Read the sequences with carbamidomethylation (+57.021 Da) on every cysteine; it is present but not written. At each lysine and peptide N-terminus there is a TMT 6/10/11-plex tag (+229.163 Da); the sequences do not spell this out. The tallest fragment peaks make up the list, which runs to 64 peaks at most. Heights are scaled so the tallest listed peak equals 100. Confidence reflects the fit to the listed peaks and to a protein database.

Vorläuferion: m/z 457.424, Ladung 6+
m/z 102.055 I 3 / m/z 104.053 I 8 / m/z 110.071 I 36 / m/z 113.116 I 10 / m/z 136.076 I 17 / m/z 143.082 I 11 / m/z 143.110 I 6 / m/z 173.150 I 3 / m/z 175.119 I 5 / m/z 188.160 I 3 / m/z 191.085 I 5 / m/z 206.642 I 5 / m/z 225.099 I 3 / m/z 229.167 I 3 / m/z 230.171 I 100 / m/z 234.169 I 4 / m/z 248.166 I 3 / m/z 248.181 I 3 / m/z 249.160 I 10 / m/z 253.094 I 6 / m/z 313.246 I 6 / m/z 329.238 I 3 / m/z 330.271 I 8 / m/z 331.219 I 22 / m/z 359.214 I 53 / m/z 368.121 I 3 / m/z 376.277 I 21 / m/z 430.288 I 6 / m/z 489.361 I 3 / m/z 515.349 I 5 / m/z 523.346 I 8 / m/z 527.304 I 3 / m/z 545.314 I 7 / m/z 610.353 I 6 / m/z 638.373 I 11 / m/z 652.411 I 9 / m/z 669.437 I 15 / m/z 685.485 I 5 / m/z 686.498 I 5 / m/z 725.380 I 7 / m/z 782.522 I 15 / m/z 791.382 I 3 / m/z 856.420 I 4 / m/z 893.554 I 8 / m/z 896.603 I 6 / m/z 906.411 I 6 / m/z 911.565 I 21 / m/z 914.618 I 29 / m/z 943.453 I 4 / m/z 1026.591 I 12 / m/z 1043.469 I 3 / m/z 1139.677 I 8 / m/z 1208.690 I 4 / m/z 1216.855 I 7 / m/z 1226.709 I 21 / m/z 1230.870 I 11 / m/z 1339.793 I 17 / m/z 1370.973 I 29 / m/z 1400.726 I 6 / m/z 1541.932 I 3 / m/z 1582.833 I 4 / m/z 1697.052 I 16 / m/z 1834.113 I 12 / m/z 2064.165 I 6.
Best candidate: EVSMDDHKLSLDELHRK
Chance of being right: 0.99
Close rivals: none
Mods: only the fixed ones
Elemental formula: C110[13C]12H202N29[15N]3O36S
Calculated mass: 2738.4994 Da
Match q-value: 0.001
Taxon: Homo sapiens
Measured neutral mass: 2738.500 Da
Peaks accounted for:
| m/z | ion |
|---|---|
| 376.277 | y1 |
| 669.437 | y3 |
| 782.522 | y4 |
| 911.565 | y5 |
| 1026.591 | y6 |
| 1139.677 | y7 |
| 1226.709 | y8 |
| 1339.793 | y9 |
| 1697.052 | y10 |
| 1834.113 | y11 |
| 2064.165 | y13 |
| 359.214 | b1 |
| 545.314 | b3 |
| 791.382 | b5 |
| 906.411 | b6 |
| 1043.469 | b7 |
| 1400.726 | b8 |
| 515.349 | y2-NH3 |
| 652.411 | y3-NH3 |
| 893.554 | y5-H2O |
| 1208.690 | y8-H2O |
| 527.304 | b3-H2O |
| 1582.833 | b10-H2O |
| 331.219 | a1 |
| 430.288 | a2 |
| 225.099 | int(DH-CO) |
| 253.094 | int(DH) |
| 368.121 | int(DDH) |
| 610.353 | int(DHK) |
| 725.380 | int(DDHK) |
| 102.055 | imm E |
| 104.053 | imm M |
| 110.071 | imm H |
| 230.171 | cleaved tag |

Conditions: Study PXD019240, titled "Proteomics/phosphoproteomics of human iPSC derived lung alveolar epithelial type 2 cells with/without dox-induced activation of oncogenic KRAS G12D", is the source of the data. Source organism: Homo sapiens. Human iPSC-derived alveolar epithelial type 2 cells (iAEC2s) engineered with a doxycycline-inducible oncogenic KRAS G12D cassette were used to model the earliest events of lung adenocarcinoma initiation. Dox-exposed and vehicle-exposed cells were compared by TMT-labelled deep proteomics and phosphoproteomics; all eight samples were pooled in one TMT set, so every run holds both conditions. The sample: strain: iPSC line with NKX2-1 GFP and SFTPC tdTomato reporters; material: iPSC-derived alveolar epithelial type 2 cells; genotype: doxycycline-inducible KRAS G12D in AAVS1; extract: whole proteome; tmt mix: doxycycline vs vehicle. Peptides were generated by digestion with trypsin. Analysis was carried out on Q Exactive HF-X. Multiply charged fragments may be listed at their singly charged m/z, since the data were charge-deconvoluted.